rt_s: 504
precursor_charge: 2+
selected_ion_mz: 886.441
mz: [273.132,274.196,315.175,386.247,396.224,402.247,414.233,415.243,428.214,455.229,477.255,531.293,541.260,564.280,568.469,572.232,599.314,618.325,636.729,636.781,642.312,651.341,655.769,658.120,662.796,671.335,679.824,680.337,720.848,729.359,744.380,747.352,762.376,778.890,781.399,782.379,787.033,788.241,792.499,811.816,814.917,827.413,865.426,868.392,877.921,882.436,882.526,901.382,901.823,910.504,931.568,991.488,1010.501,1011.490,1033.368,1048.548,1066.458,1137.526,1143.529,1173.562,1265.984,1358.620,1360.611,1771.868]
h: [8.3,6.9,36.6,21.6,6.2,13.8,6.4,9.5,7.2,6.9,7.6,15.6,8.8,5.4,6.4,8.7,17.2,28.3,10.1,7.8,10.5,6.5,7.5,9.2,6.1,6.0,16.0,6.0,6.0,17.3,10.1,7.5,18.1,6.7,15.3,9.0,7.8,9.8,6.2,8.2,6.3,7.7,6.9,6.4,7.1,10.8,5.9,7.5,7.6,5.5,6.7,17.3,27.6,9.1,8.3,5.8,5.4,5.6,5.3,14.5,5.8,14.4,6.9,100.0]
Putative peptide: GSAVVGQYQTYSEQVR, probability 99%
Mods: none | Neutral mass: 1770.867 Da | Order not fixed by the main ion series: G1-A3, G6-Q7, Q14-R16
Assigned peaks: 402.25 is y3; 531.29 is y4; 618.33 is y5; 781.40 is y6; 882.44 is y7; 1010.50 is y8; 1173.56 is y9; 1358.62 is y11; 679.82 is y11++; 729.36 is y12++; 778.89 is y13++; 414.23 is b5; 599.31 is b7; 762.38 is b8; 991.49 is b10; 642.31 is y10-H2O++; 720.85 is y12-NH3++; 396.22 is b5-H2O; 744.38 is b8-H2O; 1137.53 is b11-NH3; 877.92 is p-NH3++; 1771.87 is p

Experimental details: Digest: trypsin.